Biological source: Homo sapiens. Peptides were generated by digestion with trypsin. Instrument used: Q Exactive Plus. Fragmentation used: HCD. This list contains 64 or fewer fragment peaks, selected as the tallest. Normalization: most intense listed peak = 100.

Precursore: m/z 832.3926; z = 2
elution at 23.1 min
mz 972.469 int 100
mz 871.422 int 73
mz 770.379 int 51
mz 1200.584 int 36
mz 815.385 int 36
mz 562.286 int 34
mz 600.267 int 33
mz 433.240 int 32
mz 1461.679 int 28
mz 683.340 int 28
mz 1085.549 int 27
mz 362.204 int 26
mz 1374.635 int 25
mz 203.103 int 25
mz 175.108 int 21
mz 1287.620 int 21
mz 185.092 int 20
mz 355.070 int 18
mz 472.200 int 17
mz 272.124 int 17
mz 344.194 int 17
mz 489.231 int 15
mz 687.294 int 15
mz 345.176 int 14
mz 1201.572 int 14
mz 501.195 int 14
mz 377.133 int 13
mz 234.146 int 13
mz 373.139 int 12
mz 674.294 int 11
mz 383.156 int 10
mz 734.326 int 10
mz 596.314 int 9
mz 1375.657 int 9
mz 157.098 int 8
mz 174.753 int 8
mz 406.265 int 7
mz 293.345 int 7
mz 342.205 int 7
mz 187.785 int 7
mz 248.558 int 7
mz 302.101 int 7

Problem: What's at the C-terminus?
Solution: Arginine, i.e. R.

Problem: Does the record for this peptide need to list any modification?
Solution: Yes, this peptide has a heavy SILAC label on R17.

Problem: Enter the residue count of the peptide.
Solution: It contains 17 residues.

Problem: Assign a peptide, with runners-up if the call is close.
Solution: {"TTSSSDLTTSSSSSGPR(+6)": 0.99}

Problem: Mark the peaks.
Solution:
* 596.314 = y6
* 683.340 = y7
* 770.379 = y8
* 871.422 = y9
* 972.469 = y10
* 1085.549 = y11
* 1200.584 = y12
* 1287.620 = y13
* 1374.635 = y14
* 1461.679 = y15
* 203.103 = b2
* 185.092 = b2-H2O
* 272.124 = b3-H2O
* 674.294 = b7-H2O
* 175.108 = a2
* 377.133 = internal SSSD